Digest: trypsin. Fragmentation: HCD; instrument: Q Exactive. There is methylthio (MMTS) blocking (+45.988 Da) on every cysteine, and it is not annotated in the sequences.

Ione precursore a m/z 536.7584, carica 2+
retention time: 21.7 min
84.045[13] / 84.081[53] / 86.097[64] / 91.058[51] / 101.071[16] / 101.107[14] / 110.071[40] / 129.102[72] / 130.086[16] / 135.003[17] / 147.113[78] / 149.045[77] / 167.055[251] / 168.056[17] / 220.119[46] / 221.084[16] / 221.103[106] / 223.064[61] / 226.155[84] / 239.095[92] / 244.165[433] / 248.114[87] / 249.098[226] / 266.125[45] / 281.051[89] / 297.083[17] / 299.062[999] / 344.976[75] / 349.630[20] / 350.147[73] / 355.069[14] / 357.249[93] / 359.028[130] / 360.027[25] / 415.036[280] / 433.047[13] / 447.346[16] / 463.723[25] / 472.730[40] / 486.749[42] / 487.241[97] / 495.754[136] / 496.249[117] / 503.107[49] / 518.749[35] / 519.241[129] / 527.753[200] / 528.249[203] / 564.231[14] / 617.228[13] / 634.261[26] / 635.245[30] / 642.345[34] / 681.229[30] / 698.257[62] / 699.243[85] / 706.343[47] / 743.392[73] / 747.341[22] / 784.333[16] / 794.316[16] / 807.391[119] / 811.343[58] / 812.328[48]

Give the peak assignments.
147.113,y1
244.165,y2
357.249,y3
706.343,y6
807.391,y7
472.730,y8^2
266.125,b2
129.102,y1-H2O
130.086,y1-NH3
226.155,y2-H2O
642.345,y6-CH4SO
743.392,y7-CH4SO
463.723,y8-H2O^2
248.114,b2-H2O
249.098,b2-NH3
350.147,b3-NH3
698.257,b6-H2O
699.243,b6-NH3
349.630,b6-H2O^2
811.343,b7-H2O
812.328,b7-NH3
101.071,a1
527.753,prec-H2O^2
528.249,prec-NH3^2
84.045,imm Q-NH3
84.081,imm K-NH3
86.097,imm L/I
101.107,imm K
110.071,imm H

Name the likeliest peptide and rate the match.
QHTSM[Oxidation]DLPK
Reliability: confident
Could also be: none

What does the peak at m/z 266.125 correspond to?
The peak at m/z 266.125 comes from b2, that is, the first 2 residues (QH), charge 1+.

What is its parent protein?
RNA-binding protein 10 (RBM10, P98175), residues 707 to 715.

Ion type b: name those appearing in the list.
b2.

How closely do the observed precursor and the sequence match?
Since the calculated m/z is 536.7582, the error works out to +0.3 ppm.